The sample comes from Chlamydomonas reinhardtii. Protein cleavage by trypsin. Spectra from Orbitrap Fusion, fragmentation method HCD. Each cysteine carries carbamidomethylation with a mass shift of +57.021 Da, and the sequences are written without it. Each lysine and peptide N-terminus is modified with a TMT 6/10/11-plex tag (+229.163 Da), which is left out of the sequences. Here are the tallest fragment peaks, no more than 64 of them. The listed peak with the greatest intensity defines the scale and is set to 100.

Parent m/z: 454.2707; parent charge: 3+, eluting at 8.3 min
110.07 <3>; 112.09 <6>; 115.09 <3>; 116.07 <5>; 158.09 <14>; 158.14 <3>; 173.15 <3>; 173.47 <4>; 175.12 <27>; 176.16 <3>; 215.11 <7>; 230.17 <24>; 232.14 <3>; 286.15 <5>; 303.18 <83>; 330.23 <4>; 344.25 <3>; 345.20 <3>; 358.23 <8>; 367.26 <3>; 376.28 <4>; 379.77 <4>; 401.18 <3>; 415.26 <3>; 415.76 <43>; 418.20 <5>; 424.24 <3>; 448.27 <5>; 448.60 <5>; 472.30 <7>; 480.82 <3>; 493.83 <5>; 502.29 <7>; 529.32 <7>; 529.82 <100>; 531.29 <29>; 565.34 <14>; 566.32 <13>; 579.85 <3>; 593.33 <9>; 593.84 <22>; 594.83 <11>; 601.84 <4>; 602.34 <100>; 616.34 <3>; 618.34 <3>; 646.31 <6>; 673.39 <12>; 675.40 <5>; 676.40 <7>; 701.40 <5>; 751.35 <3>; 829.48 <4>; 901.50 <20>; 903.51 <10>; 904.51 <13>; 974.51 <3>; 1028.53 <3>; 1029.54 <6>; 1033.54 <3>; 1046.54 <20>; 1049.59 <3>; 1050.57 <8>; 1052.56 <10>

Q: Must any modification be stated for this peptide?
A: Modifications to report: none.

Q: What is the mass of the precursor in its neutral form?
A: 1359.790 Da, calculated as (m/z − 1.00728) × 3.

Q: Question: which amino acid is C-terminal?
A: R = arginine.

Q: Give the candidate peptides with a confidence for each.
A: QKDLDAGR [very high]

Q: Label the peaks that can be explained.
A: 112.09 is Imm-R-17; 158.09 is y1-17; 175.12 is y1; 215.11 is y2-17; 230.17 is whole tag; 232.14 is y2; 286.15 is y3-17; 303.18 is y3; 330.23 is a1; 358.23 is b1; 401.18 is y4-17; 415.76 is b3(2+); 418.20 is y4; 448.27 is precursor-18(3+); 448.60 is precursor-17(3+); 472.30 is b4(2+); 502.29 is y7(2+); 529.82 is b5(2+); 531.29 is y5; 565.34 is b6(2+); 593.84 is b7(2+); 646.31 is y6; 701.40 is internal KDLD

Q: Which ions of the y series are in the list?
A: y1, y2, y3, y4, y5, y6 and y7.

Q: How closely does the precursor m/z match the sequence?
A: Compared with the calculated m/z (454.2698), the error amounts to +2.0 ppm.

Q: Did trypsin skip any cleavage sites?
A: 1 altogether: after K2.